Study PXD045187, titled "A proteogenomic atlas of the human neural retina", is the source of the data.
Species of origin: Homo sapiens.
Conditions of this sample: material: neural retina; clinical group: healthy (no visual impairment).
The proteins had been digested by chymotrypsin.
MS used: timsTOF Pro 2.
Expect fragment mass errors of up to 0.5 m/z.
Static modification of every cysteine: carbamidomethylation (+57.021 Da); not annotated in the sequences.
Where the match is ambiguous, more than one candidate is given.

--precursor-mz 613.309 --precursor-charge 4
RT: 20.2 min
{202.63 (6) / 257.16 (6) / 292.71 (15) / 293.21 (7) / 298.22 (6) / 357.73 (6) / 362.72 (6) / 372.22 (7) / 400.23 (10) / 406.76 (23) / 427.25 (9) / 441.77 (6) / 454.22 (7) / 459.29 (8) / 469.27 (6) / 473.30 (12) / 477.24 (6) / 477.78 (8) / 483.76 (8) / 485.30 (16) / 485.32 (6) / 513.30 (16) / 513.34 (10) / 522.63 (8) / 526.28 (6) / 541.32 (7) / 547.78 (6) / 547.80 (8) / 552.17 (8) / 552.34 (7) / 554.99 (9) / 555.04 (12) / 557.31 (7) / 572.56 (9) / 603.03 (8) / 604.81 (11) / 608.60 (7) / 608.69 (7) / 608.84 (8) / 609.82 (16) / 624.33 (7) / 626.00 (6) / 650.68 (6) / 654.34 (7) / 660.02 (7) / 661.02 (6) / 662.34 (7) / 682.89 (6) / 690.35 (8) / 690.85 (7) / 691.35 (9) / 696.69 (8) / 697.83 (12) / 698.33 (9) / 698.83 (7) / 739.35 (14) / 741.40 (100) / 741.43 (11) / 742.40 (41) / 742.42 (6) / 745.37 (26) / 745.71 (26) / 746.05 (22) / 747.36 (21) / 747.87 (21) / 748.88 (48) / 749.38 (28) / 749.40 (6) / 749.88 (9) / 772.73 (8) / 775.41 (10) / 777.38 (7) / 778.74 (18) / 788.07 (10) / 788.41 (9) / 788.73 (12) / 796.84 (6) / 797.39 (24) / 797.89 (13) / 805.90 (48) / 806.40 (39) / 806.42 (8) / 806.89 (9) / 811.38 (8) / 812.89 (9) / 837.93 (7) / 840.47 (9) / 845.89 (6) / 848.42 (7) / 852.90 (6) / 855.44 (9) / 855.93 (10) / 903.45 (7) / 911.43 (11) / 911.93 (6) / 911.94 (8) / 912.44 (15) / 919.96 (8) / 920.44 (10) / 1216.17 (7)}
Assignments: 473.30 [y_4], 748.88 [y_13++], 855.44 [y_15++], 919.96 [y_16++], 400.23 [b_4], 513.30 [b_5], 741.40 [b_7], 745.71 [b_20+++], 778.74 [b_21+++], 805.90 [y_14++ or b_15++], 840.47 [y_7 or b_8]
Best candidate: AGDRLVEVNGENVEKETHQQVV
Assignment confidence: very high, 99%
Modified residues: none
Elemental formula: C102H168N32O38
Backbone bonds with an ion: 8 of 21
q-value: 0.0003
From protein: Na(+)/H(+) exchange regulatory cofactor NHE-RF1 (NHERF1, O14745)
Location: 55-76
Peptide ends: one end was not made by the enzyme
Order not fixed by the main ion series: A1-R4, V8-N9, G10-H18